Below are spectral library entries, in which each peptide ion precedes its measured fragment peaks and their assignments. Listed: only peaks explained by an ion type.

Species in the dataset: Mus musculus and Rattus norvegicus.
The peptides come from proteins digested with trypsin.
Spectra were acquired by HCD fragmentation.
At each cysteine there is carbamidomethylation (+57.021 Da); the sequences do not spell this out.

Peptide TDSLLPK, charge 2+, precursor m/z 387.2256
244.167, int 100 "y2"
129.103, int 25 "y1-H2O"
217.083, int 22 "b2"
189.088, int 22 "a2"
557.368, int 19 "y5"
147.113, int 17 "y1"
226.156, int 13 "y2-H2O"
357.251, int 13 "y3"
672.397, int 12 "y6"
298.141, int 10 "DSL-H2O internal"
130.087, int 8 "y1-NH3"
316.150, int 7 "DSL internal"
286.105, int 5 "b3-H2O"
Conf.: almost certain, 99%